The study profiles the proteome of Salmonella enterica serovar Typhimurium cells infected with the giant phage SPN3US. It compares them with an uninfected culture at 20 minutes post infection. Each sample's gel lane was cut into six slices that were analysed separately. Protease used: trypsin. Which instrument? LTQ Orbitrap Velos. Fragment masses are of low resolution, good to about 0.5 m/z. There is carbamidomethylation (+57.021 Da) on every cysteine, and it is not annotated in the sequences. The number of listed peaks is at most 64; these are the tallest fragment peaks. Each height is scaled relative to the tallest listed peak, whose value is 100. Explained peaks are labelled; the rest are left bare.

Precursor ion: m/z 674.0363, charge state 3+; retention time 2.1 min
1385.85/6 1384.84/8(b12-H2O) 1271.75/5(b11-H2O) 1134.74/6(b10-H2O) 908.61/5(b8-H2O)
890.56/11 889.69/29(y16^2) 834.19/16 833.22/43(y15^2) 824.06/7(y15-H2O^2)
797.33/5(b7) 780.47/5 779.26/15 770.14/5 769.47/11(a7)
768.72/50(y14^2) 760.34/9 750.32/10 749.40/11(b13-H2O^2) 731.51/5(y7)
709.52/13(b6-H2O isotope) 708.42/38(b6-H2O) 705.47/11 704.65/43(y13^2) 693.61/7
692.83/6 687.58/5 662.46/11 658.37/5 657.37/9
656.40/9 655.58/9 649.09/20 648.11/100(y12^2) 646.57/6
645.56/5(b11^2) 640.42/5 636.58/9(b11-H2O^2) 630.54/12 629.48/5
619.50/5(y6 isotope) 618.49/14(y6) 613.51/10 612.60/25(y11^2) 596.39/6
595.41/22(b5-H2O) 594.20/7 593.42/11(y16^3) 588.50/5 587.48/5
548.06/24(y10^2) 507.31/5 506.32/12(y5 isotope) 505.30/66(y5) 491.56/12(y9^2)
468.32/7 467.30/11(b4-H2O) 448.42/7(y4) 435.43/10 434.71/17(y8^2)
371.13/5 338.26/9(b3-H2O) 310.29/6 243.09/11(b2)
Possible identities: {"ELLEQIAELLHILGSADR": "99%"}
Monoisotopic mass: 2019.1001 Da; Precursor error: -6.4 ppm; Share of listed intensity explained: 71%; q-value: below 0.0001; Stretches of unproven order: E1-L2, S15-R18